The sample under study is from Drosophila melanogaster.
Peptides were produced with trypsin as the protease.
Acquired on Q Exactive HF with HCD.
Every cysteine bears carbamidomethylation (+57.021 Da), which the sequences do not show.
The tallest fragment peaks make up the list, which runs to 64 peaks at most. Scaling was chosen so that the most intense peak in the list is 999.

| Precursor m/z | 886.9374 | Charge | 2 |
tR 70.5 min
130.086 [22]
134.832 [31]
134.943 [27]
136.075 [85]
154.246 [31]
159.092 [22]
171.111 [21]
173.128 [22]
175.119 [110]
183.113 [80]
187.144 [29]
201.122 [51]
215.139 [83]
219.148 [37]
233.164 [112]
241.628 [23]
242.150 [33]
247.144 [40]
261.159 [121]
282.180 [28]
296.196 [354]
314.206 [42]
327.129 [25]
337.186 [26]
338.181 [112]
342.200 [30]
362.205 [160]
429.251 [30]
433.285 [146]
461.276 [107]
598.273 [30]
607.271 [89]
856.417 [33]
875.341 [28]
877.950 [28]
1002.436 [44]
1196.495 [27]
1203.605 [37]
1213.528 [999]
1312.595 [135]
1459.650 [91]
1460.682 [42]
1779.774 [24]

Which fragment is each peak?
136.075 immonium Y, 173.128 a2+, 175.119 y1+, 183.113 b2-H2O+, 187.144 int TL-CO, 201.122 b2+, 215.139 int TL, 219.148 int FV-CO, 233.164 int LF-CO, 247.144 int FV, 261.159 int LF, 296.196 b3-H2O+, 314.206 b3+, 327.129 int PND, 338.181 y2+, 362.205 int TLF, 461.276 b4+, 598.273 y4+, 607.271 y10++, 1002.436 y8+, 1196.495 y10-NH3+, 1213.528 y10+, 1312.595 y11+, 1459.650 y12+

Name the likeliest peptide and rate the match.
VTLFVPNDAAFMEYR
Reliability: 0.99
Close rivals: nothing close